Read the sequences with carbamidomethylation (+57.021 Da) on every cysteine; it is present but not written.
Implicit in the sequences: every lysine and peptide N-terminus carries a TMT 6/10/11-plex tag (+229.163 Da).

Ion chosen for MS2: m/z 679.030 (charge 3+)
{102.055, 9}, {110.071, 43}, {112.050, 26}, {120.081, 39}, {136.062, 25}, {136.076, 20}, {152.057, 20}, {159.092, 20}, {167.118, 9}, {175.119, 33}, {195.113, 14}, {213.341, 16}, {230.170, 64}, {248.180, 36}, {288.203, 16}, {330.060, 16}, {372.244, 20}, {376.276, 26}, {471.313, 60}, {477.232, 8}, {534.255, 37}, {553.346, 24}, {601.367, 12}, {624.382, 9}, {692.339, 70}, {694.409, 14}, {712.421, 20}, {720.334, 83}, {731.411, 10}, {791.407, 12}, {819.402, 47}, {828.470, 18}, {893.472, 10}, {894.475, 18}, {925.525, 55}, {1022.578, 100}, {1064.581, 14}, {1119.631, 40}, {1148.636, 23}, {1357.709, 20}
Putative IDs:
1. SCGWVPPPPGFAPLAPR: 99%
Modified residues: only the fixed ones
Theoretical neutral mass: 2034.0712 Da
Matched intensity: 59%
Backbone bonds with an ion: 11 of 16
Protein's organism: Homo sapiens
Observed mass: 2034.068 Da
Stretches of unproven order: S1-C2, G10-F11, P13-P16
Fragment annotation:
y1	175.119
y5	553.346
y6	624.382
y8	828.470
y9	925.525
y10	1022.578
y11	1119.631
b2	477.232
b3	534.255
b4	720.334
b5	819.402
a4	692.339
a5	791.407
internal PP-CO	167.118
internal PP	195.113
imm F	120.081
imm W	159.092
tag ion	230.170

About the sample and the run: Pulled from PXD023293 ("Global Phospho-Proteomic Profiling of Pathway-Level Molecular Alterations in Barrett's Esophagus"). Material from Homo sapiens was analysed. The sample: material: esophageal biopsy; multiplexed: Barrett's esophagus, paired adjacent normal and non-Barrett's control biopsies. Digestion enzyme: trypsin. Instrument = Q Exactive HF-X. Fragment m/z values are singly charged equivalents where a charge could be assigned, and as recorded otherwise.